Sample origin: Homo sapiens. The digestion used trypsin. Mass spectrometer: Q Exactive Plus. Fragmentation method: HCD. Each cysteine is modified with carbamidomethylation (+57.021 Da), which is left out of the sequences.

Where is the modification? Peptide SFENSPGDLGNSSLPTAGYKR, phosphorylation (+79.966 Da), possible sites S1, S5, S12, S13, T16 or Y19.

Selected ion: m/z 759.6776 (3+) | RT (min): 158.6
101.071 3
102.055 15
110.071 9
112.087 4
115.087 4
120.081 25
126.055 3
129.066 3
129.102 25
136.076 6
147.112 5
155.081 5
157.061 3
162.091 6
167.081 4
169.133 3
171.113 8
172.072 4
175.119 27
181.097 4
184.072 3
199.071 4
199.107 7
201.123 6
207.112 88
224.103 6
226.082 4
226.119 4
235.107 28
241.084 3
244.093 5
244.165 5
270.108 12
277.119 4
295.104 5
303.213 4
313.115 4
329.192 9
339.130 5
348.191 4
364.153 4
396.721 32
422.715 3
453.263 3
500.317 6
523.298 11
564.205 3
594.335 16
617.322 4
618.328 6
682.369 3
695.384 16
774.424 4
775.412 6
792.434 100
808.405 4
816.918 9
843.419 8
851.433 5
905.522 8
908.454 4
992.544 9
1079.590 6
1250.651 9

The evidence from b2 at 235.107 and b3 at 364.153 fits S5 and not S1. Agreement with y16 2+ at 816.918, y10 at 1079.590 and y12 at 1250.651 is found for S5 but not for S12. The ion evidence from y16 2+ at 816.918, y9 at 992.544 and y12 at 1250.651 matches a modified S5 and not a modification on S13. Assigned site S5: SFENS[Phospho]PGDLGNSSLPTAGYKR.

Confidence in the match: 0.99
Assigned peaks:
mz,ion
792.434,y7
207.112,a2
396.721,y7 2+
235.107,b2
175.119,y1
120.081,imm(F)
695.384,y6
594.335,y5
102.055,imm(E)
270.108,PGD internal
523.298,y4
816.918,y16 2+
992.544,y9
1250.651,y12
905.522,y8
171.113,LG internal
199.107,PT internal
618.328,PTAGYK internal
775.412,y7-NH3
1079.590,y10
136.076,imm(Y)
201.123,SL internal
244.093,EN internal
155.081,PG internal
851.433,y17-H3PO4 2+
348.191,y6 2+
364.153,b3
908.454,y18-H3PO4 2+
181.097,PT-H2O internal
774.424,y7-H2O
172.072,GN internal
808.405,y16-NH3 2+
226.082,EN-H2O internal
303.213,y2
277.119,FE internal
112.087,imm(R-NH3)
453.263,y8 2+
101.071,AG-CO internal
682.369,y13 2+
129.066,AG internal